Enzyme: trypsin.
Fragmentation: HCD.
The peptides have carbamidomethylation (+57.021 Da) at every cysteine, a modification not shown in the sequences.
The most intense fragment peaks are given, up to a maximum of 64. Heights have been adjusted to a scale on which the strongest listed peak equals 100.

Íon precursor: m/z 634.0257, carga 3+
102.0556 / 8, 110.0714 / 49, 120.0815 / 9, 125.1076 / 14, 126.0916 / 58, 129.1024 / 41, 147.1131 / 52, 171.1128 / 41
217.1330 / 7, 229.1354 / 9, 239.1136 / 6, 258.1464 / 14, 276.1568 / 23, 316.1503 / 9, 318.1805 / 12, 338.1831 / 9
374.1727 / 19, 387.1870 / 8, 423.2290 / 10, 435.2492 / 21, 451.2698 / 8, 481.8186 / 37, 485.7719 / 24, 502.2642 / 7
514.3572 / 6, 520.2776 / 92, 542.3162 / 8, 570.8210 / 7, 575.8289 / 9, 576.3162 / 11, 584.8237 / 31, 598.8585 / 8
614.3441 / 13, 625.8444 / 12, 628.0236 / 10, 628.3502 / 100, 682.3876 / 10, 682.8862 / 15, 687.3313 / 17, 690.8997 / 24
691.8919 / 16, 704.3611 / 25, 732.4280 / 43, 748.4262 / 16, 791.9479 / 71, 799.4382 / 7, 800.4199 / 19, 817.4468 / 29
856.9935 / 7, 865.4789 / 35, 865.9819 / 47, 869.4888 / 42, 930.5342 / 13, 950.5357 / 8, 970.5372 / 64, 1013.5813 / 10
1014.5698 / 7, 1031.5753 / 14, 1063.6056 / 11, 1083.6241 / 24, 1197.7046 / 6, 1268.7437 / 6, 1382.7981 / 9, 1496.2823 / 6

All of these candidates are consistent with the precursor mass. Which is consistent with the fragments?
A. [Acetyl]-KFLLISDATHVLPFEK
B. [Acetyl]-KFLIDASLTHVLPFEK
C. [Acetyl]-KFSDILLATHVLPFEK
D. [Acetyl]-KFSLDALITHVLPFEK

Result: D, [Acetyl]-KFSLDALITHVLPFEK.

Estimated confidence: secure, 99%
Annotated peaks: {"imm(E)": 102.0556, "imm(H)": 110.0714, "imm(F)": 120.0815, "y(1)-H2O": 129.1024, "y(1)": 147.1131, "b(1)": 171.1128, "TH internal": 239.1136, "y(2)-H2O": 258.1464, "y(2)": 276.1568, "SLD internal": 316.1503, "b(2)": 318.1805, "THV internal": 338.1831, "PFE internal": 374.1727, "SLDA internal": 387.1870, "y(3)": 423.2290, "y(7) 2+": 435.2492, "ITHV internal": 451.2698, "y(8) 2+": 485.7719, "y(4)-H2O": 502.2642, "y(4)": 520.2776, "y(9) 2+": 542.3162, "b(10)-NH3 2+": 576.3162, "b(10) 2+": 584.8237, "y(10) 2+": 598.8585, "b(11)-NH3 2+": 625.8444, "p-H2O 3+": 628.0236, "p-NH3 3+": 628.3502, "b(12)-NH3 2+": 682.3876, "y(12)-H2O 2+": 682.8862, "b(6)-NH3": 687.3313, "b(12) 2+": 690.8997, "y(12) 2+": 691.8919, "b(6)": 704.3611, "y(6)": 732.4280, "y(13) 2+": 748.4262, "y(14) 2+": 791.9479, "b(7)-H2O": 799.4382, "b(7)-NH3": 800.4199, "b(7)": 817.4468, "y(15) 2+": 865.4789, "y(15) 2+ iso1": 865.9819, "y(7)": 869.4888, "b(8)": 930.5342, "p 2+": 950.5357, "y(8)": 970.5372, "b(9)-H2O": 1013.5813, "b(9)": 1031.5753, "y(9)": 1083.6241}